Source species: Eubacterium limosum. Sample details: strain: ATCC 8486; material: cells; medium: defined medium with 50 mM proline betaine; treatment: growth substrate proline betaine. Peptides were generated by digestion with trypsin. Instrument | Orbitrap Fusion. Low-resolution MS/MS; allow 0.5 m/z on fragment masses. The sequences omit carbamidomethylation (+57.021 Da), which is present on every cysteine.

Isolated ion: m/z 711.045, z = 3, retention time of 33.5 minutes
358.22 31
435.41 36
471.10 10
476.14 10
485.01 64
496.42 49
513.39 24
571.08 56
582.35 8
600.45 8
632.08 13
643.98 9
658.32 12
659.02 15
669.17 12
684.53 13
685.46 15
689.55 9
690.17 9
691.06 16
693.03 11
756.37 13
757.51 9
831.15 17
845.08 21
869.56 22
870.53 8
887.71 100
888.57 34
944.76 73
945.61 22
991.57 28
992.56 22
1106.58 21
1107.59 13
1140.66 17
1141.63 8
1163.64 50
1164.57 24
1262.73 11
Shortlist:
  RTAGIQEIVGDPFFEINPK (99%)
Mods: none; Chemical formula: C97H151N25O29; Theoretical neutral mass: 2130.1110 Da; Matched intensity: 77%; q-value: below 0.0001; Neutral mass: 2130.113 Da; Order not fixed by the main ion series: R1-E7, P12-F13, P18-K19
Explained peaks: 358.22 y3, 435.41 b8^2+, 485.01 b9^2+, 496.42 y8^2+, 513.39 b10^2+, 571.08 b11^2+, 582.35 y10^2+ or y5-H2O, 600.45 y5, 632.08 y11^2+, 693.03 b13^2+, 756.37 b7, 831.15 b15^2+, 869.56 b8, 870.53 b8 isotope, 887.71 b16^2+, 944.76 b17^2+, 991.57 y8, 992.56 y8 isotope, 1106.58 y9, 1107.59 y9 isotope, 1140.66 b11, 1141.63 b11 isotope, 1163.64 y10, 1164.57 y10 isotope, 1262.73 y11